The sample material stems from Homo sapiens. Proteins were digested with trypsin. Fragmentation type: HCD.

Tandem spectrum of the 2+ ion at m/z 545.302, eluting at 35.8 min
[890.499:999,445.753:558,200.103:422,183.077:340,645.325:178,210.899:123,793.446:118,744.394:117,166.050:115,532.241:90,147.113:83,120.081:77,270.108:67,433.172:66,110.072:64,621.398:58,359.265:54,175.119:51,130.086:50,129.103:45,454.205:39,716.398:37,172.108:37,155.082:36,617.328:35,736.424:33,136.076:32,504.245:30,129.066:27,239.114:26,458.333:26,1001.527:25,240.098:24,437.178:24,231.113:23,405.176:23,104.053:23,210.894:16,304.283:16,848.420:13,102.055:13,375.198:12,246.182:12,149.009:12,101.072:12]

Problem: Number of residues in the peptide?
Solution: 10 residues long.

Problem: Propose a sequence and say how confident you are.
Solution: AQPGDYVLVK
Probability: 99%

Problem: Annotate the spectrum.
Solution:
101.072 Q immonium
129.103 y1-H2O
130.086 y1-NH3
136.076 Y immonium
147.113 y1
155.082 int(PG)
172.108 a2
183.077 b2-NH3
200.103 b2
246.182 y2
270.108 int(PGD)
359.265 y3
433.172 int(PGDY)
445.753 y8^2+
458.333 y4
532.241 int(PGDYV)
621.398 y5
645.325 int(PGDYVL)
736.424 y6
793.446 y7
890.499 y8
1001.527 y9-NH3

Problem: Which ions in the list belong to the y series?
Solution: y1, y2, y3, y4, y5, y6, y7 and y8.